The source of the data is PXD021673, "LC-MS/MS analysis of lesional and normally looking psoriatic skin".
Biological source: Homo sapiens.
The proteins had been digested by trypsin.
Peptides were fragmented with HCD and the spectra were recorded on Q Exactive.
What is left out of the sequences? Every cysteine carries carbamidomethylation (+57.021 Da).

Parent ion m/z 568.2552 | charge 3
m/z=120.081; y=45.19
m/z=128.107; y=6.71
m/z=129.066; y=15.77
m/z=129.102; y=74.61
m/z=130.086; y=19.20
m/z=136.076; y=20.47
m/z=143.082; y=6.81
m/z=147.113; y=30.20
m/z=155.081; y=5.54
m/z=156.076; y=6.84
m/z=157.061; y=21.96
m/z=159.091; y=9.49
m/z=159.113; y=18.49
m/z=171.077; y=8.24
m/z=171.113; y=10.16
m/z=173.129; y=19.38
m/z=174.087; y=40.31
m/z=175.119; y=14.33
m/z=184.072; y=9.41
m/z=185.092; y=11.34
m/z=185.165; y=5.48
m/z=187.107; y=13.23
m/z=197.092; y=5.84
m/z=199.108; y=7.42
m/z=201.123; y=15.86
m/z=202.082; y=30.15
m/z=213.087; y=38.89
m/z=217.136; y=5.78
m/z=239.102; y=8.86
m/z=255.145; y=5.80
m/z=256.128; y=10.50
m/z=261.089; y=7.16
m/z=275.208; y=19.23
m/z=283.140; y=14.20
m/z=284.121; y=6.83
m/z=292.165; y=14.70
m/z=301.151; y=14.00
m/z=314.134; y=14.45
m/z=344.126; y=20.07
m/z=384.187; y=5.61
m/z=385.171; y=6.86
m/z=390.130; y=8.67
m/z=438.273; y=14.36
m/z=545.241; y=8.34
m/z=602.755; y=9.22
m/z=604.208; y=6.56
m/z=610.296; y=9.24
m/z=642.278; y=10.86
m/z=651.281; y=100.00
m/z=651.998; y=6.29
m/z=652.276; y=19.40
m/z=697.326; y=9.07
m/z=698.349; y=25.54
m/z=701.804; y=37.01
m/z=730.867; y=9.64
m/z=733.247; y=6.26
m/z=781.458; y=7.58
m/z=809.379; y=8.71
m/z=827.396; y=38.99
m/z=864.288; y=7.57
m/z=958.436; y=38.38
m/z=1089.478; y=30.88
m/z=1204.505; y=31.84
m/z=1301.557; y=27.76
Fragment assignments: 147.11 y1; 275.21 y2; 438.27 y3; 698.35 y5; 827.40 y6; 958.44 y7; 1089.48 y8; 545.24 y8 2+; 1204.51 y9; 602.76 y9 2+; 1301.56 y10; 651.28 y10 2+; 701.80 y11 2+; 202.08 b2; 301.15 b3; 129.10 y1-H2O; 130.09 y1-NH3; 809.38 y6-H2O; 642.28 y10-H2O 2+; 184.07 b2-H2O; 283.14 b3-H2O; 284.12 b3-NH3; 384.19 b4-H2O; 385.17 b4-NH3; 174.09 a2; 159.11 internal SV-CO; 171.11 internal TP-CO; 173.13 internal VT-CO; 185.09 internal PD-CO; 187.11 internal SV; 199.11 internal TP; 201.12 internal VT; 213.09 internal PD; 261.09 internal ME; 292.17 internal YK; 314.13 internal TPD; 344.13 internal PDM; 390.13 internal MEE; 604.21 internal PDMME; 136.08 immonium Y
Peptide call: NSVTPDMMEEMYKK
Conf.: near certain
Error: +1.5 ppm
Explained intensity: 77%
Bonds covered: 11 of 13
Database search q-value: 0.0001
Taxon: Homo sapiens
Order not shown by the fragments: N1-S2, E10-M11